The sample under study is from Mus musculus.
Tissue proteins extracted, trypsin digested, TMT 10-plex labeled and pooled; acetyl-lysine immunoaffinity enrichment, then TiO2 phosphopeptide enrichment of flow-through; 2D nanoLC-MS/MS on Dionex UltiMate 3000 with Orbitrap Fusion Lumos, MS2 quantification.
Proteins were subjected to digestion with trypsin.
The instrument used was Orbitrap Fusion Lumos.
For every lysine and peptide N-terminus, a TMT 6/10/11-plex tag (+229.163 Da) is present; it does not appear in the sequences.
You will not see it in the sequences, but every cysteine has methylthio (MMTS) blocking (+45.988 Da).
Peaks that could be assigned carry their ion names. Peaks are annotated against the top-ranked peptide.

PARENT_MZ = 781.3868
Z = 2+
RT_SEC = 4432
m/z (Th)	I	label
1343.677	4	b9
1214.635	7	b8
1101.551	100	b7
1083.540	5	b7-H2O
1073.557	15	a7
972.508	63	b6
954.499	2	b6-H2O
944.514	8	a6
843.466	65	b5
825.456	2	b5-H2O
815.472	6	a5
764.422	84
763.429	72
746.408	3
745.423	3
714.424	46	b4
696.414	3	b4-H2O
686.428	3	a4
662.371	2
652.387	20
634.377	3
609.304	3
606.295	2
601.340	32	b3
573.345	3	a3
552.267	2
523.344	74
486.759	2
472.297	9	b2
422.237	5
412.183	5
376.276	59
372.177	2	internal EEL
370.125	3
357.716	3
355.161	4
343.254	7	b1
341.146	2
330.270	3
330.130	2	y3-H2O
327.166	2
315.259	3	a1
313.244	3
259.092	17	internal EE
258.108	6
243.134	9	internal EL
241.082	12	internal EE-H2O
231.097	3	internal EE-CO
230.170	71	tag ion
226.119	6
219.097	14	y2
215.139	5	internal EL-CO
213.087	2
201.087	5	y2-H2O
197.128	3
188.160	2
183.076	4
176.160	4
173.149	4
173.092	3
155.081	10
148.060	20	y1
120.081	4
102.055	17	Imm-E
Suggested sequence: IEELEEEIEAE
How sure: 50%
Lower-ranked matches: IEELEEELEAE, probability 50%
These differ only by I and L, which have the same mass.